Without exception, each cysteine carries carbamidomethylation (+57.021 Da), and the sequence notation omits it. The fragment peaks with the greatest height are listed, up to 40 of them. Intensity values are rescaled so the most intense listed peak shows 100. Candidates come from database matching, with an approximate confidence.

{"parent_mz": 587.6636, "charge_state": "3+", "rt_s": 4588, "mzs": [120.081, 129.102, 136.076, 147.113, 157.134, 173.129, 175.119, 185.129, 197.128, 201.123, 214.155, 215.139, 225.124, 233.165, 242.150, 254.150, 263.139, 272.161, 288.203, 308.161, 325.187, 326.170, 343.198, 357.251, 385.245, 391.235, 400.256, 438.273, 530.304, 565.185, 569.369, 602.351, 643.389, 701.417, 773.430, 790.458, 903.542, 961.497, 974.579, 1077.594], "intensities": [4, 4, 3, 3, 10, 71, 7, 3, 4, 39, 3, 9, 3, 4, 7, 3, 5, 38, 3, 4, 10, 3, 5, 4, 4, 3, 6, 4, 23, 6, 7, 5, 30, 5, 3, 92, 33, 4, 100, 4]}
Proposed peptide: ELGLATVPSAVVTTPGVK and a sodium ion in place of a proton (+21.982 Da), position not fixed by the fragments - 40%
Measured neutral mass: 1759.969 Da
Matched peaks:
y1-H2O 129.102
y1 147.113
y5-H2O 2+ 242.150
y4 400.256
y6 602.351
y7 701.417
b10 961.497

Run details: The material is from Moorella thermoacetica ATCC 39073. Recorded for this sample: strain: ATCC 39073. Cleavage enzyme: trypsin. Precursors were fragmented using HCD; instrument: Orbitrap Fusion Lumos.